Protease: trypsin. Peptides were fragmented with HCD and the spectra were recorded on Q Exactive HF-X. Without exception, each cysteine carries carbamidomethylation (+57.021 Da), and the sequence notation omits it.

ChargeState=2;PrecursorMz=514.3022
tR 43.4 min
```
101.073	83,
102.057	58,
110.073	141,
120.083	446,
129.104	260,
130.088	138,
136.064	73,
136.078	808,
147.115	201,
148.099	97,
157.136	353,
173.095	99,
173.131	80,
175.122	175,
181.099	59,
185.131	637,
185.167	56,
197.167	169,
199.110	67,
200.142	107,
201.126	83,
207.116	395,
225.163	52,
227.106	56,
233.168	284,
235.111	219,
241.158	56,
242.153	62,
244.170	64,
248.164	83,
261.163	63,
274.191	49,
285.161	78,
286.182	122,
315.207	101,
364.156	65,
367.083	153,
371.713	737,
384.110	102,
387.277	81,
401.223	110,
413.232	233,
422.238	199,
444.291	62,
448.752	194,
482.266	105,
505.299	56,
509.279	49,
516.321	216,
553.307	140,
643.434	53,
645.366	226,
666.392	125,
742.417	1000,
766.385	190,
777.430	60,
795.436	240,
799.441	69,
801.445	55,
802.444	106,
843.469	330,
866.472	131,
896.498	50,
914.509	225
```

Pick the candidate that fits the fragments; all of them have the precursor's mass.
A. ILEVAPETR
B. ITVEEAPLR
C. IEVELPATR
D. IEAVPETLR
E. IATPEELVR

Chosen: E (IATPEELVR). Matched b and y ions by option: 2 for A, 2 for B, 2 for C, 3 for D and 11 for E.

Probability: 99%
Assigned peaks:
y6 742.417
y6^2+ 371.713
b2 185.131
a2 157.136
y7 843.469
y7-H2O^2+ 413.232
y5 645.366
y8 914.509
y4 516.321
y7^2+ 422.238
y8-H2O^2+ 448.752
y1 175.122
b3 286.182
int AT 173.095
y3 387.277
int TP 199.110
int TP-H2O 181.099
imm. E 102.057
parent-H2O^2+ 505.299
int PE 227.106
y8-H2O 896.498
y2 274.191
Further peaks fit a co-eluting peptide: YAELASFTK (2+), giving y1 147.115, b2 235.111, y2 248.164, b3 364.156, y4 482.266, y5 553.307, y6 666.392, y7 795.436, y8 866.472